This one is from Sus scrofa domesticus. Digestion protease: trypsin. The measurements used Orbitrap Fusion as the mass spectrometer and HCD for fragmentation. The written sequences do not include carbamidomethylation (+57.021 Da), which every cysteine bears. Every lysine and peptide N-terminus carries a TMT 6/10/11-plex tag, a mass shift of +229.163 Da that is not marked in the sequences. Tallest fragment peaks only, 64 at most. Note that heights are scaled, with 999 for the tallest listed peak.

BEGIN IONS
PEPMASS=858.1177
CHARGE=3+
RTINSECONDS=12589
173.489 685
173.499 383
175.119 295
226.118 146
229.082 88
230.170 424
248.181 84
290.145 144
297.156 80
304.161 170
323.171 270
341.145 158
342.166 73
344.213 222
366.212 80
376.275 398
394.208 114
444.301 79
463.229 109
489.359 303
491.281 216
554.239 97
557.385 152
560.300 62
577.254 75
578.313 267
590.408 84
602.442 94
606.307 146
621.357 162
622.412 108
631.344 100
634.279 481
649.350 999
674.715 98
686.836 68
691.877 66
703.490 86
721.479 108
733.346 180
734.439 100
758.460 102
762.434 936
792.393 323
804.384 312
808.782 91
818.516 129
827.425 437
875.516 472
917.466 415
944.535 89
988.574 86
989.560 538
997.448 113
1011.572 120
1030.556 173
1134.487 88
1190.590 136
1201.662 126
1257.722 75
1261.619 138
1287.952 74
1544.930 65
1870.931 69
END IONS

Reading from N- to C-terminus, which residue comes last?
It is arginine (R).

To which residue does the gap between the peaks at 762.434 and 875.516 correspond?
The gap is 113.082, which matches leucine or isoleucine (L/I), residue mass 113.084.

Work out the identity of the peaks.
m/z 175.119: y1
m/z 226.118: internal-PQ
m/z 230.170: whole tag
m/z 290.145: y2
m/z 297.156: internal-PQA
m/z 323.171: internal-PPQ
m/z 344.213: b1
m/z 394.208: internal-PPQA
m/z 491.281: b2
m/z 554.239: internal-PPQAC
m/z 560.300: b3-H2O
m/z 577.254: y5
m/z 578.313: b3
m/z 621.357: a4
m/z 631.344: b4-H2O
m/z 634.279: y6
m/z 649.350: b4
m/z 686.836: y13-NH3++
m/z 733.346: y7
m/z 734.439: a5
m/z 762.434: b5
m/z 792.393: y15++
m/z 804.384: y8
m/z 875.516: b6
m/z 917.466: y9
m/z 989.560: b7
m/z 1030.556: y10
m/z 1190.590: y11
m/z 1261.619: y12

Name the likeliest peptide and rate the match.
NFSAIINPPQACILAVGASEDR
Assignment confidence: very strong, 99%
Alternatives: nothing close

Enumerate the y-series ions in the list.
y1, y2, y5, y6, y7, y8, y9, y10, y11, y12 and y15.

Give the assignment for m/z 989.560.
mz=989.560; ion=b7; description=the first 7 residues (NFSAIIN), charge 1+

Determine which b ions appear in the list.
b1, b2, b3, b4, b5, b6 and b7.

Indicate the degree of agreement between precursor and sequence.
The deviation from the calculated m/z of 858.1179 is -0.2 ppm.